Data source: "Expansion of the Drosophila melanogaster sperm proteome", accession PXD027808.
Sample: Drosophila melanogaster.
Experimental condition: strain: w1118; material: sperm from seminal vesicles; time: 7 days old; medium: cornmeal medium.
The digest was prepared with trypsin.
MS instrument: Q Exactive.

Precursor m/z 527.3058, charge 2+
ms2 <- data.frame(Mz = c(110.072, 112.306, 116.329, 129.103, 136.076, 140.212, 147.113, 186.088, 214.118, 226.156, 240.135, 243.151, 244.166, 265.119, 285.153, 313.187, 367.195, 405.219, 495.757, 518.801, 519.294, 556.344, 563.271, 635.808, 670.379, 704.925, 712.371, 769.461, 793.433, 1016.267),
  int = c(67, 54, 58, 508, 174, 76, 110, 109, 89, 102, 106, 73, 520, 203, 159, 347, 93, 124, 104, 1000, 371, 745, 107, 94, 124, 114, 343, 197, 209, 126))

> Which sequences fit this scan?
* QGVVNPSKPK, probability 99%

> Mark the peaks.
m/z 129.103: y1-H2O
m/z 147.113: y1
m/z 186.088: b2
m/z 214.118: internal VN
m/z 226.156: y2-H2O
m/z 244.166: y2
m/z 285.153: b3
m/z 313.187: internal VVN
m/z 367.195: b4-NH3
m/z 556.344: y5
m/z 769.461: y7

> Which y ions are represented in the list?
y1, y2, y5 and y7.

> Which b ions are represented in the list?
b2 and b3.

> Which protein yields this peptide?
AT25667p (CG5122, Q8MSL6), residues 421 to 430; it is shared, with other genes numbering 1.

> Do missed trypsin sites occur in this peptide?
No missed cleavages.